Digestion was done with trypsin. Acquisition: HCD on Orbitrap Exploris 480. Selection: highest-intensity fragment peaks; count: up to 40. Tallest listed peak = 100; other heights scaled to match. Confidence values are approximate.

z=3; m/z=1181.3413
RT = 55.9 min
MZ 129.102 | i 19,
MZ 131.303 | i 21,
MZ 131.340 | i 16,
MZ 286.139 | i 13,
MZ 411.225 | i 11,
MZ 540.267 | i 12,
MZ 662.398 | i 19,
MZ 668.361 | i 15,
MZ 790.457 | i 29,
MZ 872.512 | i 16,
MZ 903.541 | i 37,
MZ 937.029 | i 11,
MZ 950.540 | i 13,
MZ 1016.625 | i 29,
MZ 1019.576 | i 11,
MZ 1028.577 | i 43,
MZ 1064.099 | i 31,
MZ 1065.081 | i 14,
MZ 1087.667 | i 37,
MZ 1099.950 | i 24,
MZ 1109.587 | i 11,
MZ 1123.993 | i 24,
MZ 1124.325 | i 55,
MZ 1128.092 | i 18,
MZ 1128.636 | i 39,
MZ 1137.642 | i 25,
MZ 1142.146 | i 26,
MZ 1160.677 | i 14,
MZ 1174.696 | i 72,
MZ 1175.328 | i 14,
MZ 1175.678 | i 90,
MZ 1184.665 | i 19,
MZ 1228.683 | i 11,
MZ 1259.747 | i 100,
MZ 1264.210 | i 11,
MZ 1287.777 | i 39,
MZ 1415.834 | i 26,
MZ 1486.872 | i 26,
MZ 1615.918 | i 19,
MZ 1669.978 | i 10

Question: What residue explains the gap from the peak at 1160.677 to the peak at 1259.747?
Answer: The interval measures 99.070 and matches valine (V), residue mass 99.068.

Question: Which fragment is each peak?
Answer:
286.139 → b3
411.225 → internal PLAE
540.267 → internal PLAEE
662.398 → y5
668.361 → internal PLAEEK
790.457 → y6
872.512 → y15^2
903.541 → y7
937.029 → y16^2
950.540 → b9
1016.625 → y8
1019.576 → b19-H2O^2
1028.577 → b19^2
1064.099 → b20^2
1087.667 → y9
1123.993 → y30^3
1124.325 → y30^3 13C
1142.146 → y20^2
1160.677 → b11
1174.696 → y10
1175.328 → prec-H2O^3
1184.665 → b22^2
1259.747 → b12
1287.777 → y11
1415.834 → y12
1486.872 → y13
1615.918 → y14
1669.978 → b16

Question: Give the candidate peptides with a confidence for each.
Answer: GDIQPGIRLPLVPLAEEKEAQLSALLQRFNIL (0.99)